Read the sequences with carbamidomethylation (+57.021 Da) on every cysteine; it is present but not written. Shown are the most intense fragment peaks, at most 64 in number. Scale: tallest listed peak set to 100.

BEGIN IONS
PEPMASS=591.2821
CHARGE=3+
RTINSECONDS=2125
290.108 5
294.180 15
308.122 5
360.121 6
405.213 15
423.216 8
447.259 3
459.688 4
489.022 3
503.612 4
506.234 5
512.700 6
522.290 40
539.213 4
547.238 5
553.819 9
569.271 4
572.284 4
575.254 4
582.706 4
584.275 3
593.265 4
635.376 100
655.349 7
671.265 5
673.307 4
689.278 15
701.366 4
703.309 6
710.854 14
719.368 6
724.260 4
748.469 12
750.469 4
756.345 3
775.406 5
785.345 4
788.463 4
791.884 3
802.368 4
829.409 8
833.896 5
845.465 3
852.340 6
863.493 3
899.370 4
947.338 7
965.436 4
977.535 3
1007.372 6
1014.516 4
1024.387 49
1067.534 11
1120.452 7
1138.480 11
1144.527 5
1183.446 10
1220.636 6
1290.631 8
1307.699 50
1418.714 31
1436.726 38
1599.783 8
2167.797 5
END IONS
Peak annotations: 294.180 (y2) | 423.216 (y3) | 522.290 (y4) | 635.376 (y5) | 748.469 (y6) | 863.493 (y7) | 977.535 (y8) | 1220.636 (y10) | 1307.699 (y11) | 1436.726 (y12) | 1599.783 (y13) | 1024.387 (b9) | 512.700 (b9^2+) | 405.213 (y3-H2O) | 845.465 (y7-H2O) | 1418.714 (y12-H2O) | 791.884 (y13-NH3^2+) | 1007.372 (b9-NH3) | 1120.452 (b10-NH3) | 308.122 (a3)
Peptide candidates:
- DGYESDKNDIIVEFK, confident
Mods: none
Matched intensity: 62%

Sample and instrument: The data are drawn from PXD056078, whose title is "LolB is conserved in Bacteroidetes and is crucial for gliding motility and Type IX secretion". Species: Flavobacterium johnsoniae. The protein sample was treated with trypsin for digestion. Data acquired on timsTOF Pro.